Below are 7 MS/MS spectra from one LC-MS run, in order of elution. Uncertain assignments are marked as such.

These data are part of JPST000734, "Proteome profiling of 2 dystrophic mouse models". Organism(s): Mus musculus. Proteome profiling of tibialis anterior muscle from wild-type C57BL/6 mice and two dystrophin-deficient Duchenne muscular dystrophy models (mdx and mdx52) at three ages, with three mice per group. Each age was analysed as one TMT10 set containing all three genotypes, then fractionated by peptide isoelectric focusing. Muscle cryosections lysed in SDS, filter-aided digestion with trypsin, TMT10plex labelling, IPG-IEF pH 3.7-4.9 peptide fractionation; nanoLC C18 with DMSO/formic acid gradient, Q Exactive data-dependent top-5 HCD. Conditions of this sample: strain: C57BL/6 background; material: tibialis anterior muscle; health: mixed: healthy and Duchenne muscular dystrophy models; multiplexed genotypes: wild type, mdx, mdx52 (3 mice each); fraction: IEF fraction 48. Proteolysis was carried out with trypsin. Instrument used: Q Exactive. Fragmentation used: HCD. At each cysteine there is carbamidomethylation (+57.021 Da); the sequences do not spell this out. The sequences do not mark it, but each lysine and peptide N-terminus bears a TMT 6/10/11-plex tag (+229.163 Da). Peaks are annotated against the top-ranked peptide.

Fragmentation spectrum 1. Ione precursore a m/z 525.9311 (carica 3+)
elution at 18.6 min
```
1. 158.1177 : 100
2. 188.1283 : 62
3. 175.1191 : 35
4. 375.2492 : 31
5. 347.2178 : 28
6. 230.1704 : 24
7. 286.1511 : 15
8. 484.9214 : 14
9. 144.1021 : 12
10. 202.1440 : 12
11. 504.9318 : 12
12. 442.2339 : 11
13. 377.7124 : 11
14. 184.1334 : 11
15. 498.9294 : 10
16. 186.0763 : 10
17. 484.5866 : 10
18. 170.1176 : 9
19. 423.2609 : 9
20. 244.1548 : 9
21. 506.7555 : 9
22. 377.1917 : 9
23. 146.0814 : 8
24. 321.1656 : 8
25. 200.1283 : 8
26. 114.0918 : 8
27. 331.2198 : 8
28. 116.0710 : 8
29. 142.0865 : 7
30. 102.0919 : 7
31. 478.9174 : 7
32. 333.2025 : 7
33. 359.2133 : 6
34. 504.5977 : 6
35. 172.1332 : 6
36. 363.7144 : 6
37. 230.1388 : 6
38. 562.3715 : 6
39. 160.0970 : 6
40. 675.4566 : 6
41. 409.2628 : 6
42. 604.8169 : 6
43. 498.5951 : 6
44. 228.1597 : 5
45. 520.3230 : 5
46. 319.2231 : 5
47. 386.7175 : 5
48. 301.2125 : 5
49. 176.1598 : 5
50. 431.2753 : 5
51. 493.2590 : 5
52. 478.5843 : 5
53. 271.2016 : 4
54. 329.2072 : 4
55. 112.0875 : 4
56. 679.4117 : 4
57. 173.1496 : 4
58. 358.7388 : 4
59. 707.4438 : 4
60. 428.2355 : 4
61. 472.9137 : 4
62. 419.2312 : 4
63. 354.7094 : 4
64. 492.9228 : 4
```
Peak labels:
175.1191	y(1)
377.7124	b(2)++
442.2339	b(3)++
506.7555	b(4)++
286.1511	y(2)-H2O
504.5977	p-CH4SO+++
112.0875	immonium R-NH3
230.1704	tag ion
504.9318	p-CH4SO+++ isotope
Proposed sequence: EKEELM(+15.99)ER, carrying a calcium ion in place of two protons (+37.947 Da) at an undetermined site
Certainty: 0.30
Not ruled out: something unlisted, probability 0.70

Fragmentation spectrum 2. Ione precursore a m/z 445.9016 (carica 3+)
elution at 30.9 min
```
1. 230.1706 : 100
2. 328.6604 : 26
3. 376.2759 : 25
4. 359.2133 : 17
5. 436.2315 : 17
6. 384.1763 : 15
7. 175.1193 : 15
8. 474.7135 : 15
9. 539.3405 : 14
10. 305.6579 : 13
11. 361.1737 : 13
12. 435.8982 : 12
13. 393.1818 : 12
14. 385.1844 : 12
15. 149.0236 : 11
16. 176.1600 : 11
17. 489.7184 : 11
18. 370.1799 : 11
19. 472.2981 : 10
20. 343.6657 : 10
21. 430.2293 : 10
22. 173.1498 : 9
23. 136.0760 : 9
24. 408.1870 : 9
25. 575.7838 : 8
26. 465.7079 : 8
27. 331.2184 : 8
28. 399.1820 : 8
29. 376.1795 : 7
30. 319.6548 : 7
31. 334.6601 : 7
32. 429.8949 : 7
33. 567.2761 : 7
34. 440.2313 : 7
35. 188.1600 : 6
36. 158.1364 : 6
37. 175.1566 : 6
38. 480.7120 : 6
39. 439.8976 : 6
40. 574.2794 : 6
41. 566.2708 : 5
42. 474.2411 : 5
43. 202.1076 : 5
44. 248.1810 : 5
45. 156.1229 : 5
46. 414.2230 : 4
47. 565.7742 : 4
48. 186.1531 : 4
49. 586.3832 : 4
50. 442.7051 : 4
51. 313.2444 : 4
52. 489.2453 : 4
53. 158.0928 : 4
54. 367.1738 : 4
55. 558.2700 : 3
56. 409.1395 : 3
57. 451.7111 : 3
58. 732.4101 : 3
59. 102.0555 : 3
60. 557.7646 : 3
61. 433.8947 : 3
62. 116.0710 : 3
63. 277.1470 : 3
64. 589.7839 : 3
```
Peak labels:
376.2759	y(1)
539.3405	y(2)
489.2453	y(6)++
359.2133	b(1)
472.2981	b(2)
331.2184	a(1)
439.8976	p-H2O+++
102.0555	immonium E
136.0760	immonium Y
230.1706	tag ion
440.2313	p-H2O+++ isotope
Proposed sequence: EIASEYK plus a calcium ion in place of two protons (+37.947 Da), site not determined
Certainty: 0.50
Not ruled out: something unlisted, probability 0.50

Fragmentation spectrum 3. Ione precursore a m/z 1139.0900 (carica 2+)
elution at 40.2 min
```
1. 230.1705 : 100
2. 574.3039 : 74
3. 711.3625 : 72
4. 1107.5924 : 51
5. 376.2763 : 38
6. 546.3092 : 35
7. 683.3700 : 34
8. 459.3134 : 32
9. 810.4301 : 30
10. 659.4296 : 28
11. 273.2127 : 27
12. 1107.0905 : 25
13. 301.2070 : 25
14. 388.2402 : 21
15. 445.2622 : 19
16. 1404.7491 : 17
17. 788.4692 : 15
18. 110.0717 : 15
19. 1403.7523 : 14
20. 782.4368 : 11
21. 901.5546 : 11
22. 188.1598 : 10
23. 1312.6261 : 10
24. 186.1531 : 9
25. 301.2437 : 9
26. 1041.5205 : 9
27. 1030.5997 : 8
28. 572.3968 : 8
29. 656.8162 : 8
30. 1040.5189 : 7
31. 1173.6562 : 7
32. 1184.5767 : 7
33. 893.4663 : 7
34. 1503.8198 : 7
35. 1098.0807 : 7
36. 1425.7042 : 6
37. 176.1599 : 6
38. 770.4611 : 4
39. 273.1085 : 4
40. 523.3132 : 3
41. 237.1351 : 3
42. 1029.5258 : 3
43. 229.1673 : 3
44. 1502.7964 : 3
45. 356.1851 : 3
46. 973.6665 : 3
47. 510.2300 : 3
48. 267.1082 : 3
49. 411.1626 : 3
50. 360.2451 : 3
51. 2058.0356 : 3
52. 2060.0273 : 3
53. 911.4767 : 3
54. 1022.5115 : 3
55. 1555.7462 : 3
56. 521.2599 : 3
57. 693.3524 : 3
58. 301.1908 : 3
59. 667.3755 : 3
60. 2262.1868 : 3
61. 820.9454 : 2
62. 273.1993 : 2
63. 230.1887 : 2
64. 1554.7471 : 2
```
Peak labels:
376.2763	y(1)
523.3132	y(2)
301.2070	b(1)
388.2402	b(2)
445.2622	b(3)
574.3039	b(4)
711.3625	b(5)
810.4301	b(6)
911.4767	b(7)
1040.5189	b(8)
1312.6261	b(10)
656.8162	b(10)++
1425.7042	b(11)
1554.7471	b(12)
459.3134	y(2)-CH4SO
572.3968	y(3)-CH4SO
659.4296	y(4)-CH4SO
788.4692	y(5)-CH4SO
901.5546	y(6)-CH4SO
1030.5997	y(7)-CH4SO
1173.6562	y(8)-CH4SO
1403.7523	y(10)-CH4SO
693.3524	b(5)-H2O
893.4663	b(7)-H2O
1022.5115	b(8)-H2O
273.2127	a(1)
360.2451	a(2)
546.3092	a(4)
683.3700	a(5)
782.4368	a(6)
1107.0905	p-CH4SO++
237.1351	int. HV
267.1082	int. EH
273.1085	int. EE(+14.02)
411.1626	int. SGEH
110.0717	immonium H
230.1705	tag ion
1041.5205	b(8) isotope
1107.5924	p-CH4SO++ isotope
1404.7491	y(10)-CH4SO isotope
1555.7462	b(12) isotope
Proposed sequence: ASGEHVTEE(+14.02)EIESLM(+15.99)K
Certainty: 0.45
Not ruled out: ASGEHVTEEE(+14.02)IESLM(+15.99)K, probability 0.45
Protein match: Troponin C, skeletal muscle (Tnnc2, P20801)

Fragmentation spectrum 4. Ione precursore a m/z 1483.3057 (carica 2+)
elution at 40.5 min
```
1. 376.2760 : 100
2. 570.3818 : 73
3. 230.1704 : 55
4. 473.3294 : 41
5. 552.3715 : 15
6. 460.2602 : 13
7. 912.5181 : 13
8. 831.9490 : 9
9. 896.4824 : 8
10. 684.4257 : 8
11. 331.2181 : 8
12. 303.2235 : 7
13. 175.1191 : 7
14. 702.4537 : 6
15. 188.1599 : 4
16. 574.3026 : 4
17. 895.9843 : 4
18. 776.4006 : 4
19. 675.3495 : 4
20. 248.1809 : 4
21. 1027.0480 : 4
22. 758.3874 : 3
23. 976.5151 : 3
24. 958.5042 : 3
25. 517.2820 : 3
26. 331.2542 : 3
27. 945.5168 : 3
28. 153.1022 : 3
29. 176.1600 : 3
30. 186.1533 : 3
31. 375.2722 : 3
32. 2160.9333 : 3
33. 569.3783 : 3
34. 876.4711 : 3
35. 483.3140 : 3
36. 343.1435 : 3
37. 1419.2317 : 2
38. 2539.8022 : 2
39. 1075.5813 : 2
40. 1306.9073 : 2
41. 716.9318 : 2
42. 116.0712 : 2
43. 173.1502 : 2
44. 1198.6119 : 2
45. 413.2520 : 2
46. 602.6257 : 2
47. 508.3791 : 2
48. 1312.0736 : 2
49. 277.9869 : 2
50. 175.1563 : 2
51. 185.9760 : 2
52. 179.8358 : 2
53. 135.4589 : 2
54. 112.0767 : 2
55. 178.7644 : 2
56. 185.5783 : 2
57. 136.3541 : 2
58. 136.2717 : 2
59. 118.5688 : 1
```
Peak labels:
376.2760	y(1)
473.3294	y(2)
570.3818	y(3)
684.4257	y(4)
912.5181	y(6)
331.2181	b(1)
460.2602	b(2)
517.2820	b(3)
574.3026	b(4)
675.3495	b(5)
776.4006	b(6)
976.5151	b(8)
1075.5813	b(9)
716.9318	b(10)++
831.9490	b(12)++
895.9843	b(13)++
945.5168	b(14)++
1027.0480	b(15)++
552.3715	y(3)-H2O
758.3874	b(6)-H2O
958.5042	b(8)-H2O
303.2235	a(1)
343.1435	int. PMN
230.1704	tag ion
896.4824	b(13)++ isotope
Proposed sequence: TEGGTTVTVKDDQVYPMNPPK via the M+1 peak
Certainty: 0.99
Mods: only the fixed ones; Share of listed intensity explained: 81%; Bonds covered: 17 of 20; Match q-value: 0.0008; Protein match: Myosin-1 (Myh1, Q5SX40)

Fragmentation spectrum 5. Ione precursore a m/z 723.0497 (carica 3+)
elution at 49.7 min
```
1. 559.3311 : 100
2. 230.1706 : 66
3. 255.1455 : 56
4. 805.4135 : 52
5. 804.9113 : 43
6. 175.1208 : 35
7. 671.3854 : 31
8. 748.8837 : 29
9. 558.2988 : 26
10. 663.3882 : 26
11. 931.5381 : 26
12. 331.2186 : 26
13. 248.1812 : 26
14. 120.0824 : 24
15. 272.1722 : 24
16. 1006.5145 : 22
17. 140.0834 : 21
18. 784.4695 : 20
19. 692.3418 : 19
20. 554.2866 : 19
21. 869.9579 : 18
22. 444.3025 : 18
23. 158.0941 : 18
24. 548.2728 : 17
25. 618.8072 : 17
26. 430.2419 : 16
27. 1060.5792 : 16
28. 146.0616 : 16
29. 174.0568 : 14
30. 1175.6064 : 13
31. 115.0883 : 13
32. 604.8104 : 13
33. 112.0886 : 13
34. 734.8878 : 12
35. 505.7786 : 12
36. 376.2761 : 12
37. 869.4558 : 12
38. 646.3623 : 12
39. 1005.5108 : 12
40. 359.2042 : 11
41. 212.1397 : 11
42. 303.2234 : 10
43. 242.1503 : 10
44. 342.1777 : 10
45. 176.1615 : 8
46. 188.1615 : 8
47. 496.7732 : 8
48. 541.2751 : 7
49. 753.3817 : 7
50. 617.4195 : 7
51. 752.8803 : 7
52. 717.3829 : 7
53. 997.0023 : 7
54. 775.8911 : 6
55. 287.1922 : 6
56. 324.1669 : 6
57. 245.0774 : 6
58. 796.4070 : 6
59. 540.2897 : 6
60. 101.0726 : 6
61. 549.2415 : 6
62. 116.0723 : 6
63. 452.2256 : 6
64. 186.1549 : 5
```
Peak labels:
175.1208	y(1)
272.1722	y(2)
359.2042	y(3)
430.2419	y(4)
558.2988	y(5)
671.3854	y(6)
784.4695	y(7)
931.5381	y(8)
1060.5792	y(9)
1175.6064	y(10)
804.9113	y(13)++
331.2186	b(1)
444.3025	b(2)
559.3311	b(3)
646.3623	b(4)
496.7732	b(6)++
554.2866	b(7)++
618.8072	b(8)++
692.3418	b(9)++
748.8837	b(10)++
869.4558	b(12)++
158.0941	y(1)-NH3
255.1455	y(2)-NH3
342.1777	y(3)-NH3
540.2897	y(5)-H2O
541.2751	y(5)-NH3
752.8803	y(12)-NH3++
303.2234	a(1)
242.1503	int. IQ
245.0774	int. DE
549.2415	int. DSW(+3.99)R
101.0726	immonium Q
112.0886	immonium R-NH3
120.0824	immonium F
230.1706	tag ion
753.3817	y(12)-NH3++ isotope
805.4135	y(13)++ isotope
869.9579	b(12)++ isotope
Proposed sequence: TLDSW(+3.99)RDEFLIQASPR
Certainty: 0.90
Mods: oxidation to kynurenine on W5; Precursor mass error: +0.0 ppm; Share of listed intensity explained: 74%; Bonds covered: 14 of 15; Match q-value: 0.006; Protein match: Ras-related protein Rab-7a (Rab7a, P51150)

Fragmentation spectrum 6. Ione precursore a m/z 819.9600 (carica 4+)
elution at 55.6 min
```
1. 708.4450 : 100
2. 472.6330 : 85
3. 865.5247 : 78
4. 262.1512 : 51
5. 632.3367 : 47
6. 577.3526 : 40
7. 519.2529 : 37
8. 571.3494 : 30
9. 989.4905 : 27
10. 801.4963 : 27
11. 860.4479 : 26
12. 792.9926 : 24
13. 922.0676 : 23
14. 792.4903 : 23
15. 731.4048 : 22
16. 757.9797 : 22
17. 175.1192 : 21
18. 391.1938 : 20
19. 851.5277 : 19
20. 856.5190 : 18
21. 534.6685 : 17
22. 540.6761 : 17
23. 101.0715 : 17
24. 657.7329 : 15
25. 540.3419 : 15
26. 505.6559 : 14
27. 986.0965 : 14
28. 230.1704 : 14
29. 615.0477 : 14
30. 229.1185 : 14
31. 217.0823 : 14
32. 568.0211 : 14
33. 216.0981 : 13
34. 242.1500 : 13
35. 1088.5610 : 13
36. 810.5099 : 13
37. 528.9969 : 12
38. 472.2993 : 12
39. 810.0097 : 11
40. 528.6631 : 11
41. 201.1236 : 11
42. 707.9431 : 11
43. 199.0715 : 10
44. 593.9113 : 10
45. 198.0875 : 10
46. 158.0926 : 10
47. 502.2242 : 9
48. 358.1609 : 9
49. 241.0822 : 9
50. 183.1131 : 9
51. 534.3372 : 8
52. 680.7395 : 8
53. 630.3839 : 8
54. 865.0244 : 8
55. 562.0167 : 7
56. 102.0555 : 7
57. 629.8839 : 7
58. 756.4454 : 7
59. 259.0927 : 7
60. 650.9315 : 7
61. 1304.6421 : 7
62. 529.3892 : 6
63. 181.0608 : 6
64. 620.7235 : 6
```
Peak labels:
175.1192	y(1)
262.1512	y(2)
391.1938	y(3)
519.2529	y(4)
632.3367	y(5)
731.4048	y(6)
860.4479	y(7)
989.4905	y(8)
1088.5610	y(9)
1304.6421	y(11)
529.3892	b(3)++
593.9113	b(4)++
650.9315	b(5)++
708.4450	b(6)++
472.6330	b(6)+++
757.9797	b(7)++
505.6559	b(7)+++
801.4963	b(8)++
534.6685	b(8)+++
865.5247	b(9)++
577.3526	b(9)+++
922.0676	b(10)++
615.0477	b(10)+++
986.0965	b(11)++
657.7329	b(11)+++
158.0926	y(1)-NH3
502.2242	y(4)-NH3
792.4903	b(8)-H2O++
856.5190	b(9)-H2O++
198.0875	int. SQ-H2O
199.0715	int. SE-H2O
201.1236	int. EV-CO
216.0981	int. SQ
217.0823	int. SE
229.1185	int. EV
241.0822	int. EE-H2O
242.1500	int. QL
259.0927	int. EE
358.1609	int. EVE
101.0715	immonium Q
102.0555	immonium E
230.1704	tag ion
792.9926	b(8)-H2O++ isotope
Proposed sequence: KKLENDVSQLQSEVEEVIQESR via the M+2 peak
Certainty: 0.99
Mods: only the fixed ones; Share of listed intensity explained: 80%; Bonds covered: 18 of 21; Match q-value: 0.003; Protein match: Myosin-8 (Myh8, P13542)

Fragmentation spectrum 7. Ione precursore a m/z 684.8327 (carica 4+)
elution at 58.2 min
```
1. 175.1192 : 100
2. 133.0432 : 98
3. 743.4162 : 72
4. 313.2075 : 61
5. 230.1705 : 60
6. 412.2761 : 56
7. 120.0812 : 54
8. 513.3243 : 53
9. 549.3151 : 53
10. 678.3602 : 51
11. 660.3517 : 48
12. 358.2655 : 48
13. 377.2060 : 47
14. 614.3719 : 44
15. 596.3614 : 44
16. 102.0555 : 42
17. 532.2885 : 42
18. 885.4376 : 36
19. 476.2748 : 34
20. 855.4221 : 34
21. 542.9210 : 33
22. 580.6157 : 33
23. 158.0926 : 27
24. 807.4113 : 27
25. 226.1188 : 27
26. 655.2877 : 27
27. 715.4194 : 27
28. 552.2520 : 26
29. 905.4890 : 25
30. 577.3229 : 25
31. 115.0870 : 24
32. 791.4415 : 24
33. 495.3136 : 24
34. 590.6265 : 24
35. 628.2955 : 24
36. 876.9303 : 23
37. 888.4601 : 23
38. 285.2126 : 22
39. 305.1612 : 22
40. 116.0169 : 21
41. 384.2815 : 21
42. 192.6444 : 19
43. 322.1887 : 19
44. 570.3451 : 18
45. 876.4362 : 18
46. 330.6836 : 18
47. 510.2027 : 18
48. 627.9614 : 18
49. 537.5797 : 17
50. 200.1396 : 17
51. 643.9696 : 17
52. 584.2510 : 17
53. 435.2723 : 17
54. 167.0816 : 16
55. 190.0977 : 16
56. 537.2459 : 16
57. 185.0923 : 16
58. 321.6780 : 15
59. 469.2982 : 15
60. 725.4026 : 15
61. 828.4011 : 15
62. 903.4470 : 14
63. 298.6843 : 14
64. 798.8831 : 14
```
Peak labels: none made
Proposed sequence: not identified